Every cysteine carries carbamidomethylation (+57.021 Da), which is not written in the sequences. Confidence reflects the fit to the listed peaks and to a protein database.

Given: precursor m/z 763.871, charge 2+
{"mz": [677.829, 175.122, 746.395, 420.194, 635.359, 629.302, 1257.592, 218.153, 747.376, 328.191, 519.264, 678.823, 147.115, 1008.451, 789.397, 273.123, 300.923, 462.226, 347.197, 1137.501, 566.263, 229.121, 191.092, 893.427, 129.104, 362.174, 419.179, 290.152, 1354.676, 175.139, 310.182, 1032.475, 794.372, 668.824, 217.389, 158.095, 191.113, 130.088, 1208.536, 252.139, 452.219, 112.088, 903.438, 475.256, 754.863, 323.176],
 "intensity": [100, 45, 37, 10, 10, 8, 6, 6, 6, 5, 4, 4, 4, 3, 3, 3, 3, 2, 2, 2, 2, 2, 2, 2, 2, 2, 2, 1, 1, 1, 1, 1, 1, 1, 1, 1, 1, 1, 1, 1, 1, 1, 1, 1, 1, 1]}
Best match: ATPPQENPMVDEAK [99%]
Modified residues: none; Chemical formula: C64H103N17O24S; Bond coverage: 9 of 13; Observed mass: 1525.727 Da
Fragment annotation: y1-H2O+ (129.104), y1-NH3+ (130.088), y1+ (147.115), y2+ (218.153), b3-H2O+ (252.139), internal PPQ (323.176), y3+ (347.197), y8++ (452.219), y4+ (462.226), internal PPQEN (566.263), y11++ (629.302), y12-H2O++ (668.824), y12++ (677.829), p-H2O++ (754.863), y7+ (789.397), y8+ (903.438), y9+ (1032.475), y11+ (1257.592)

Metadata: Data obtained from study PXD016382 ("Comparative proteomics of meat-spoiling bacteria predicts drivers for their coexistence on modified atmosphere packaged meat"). Conditions of this sample: material: bacterial cells; medium: meat simulation medium; time: exponential growth phase. Digestion: trypsin. Spectra from Q Exactive HF-X, fragmentation method HCD.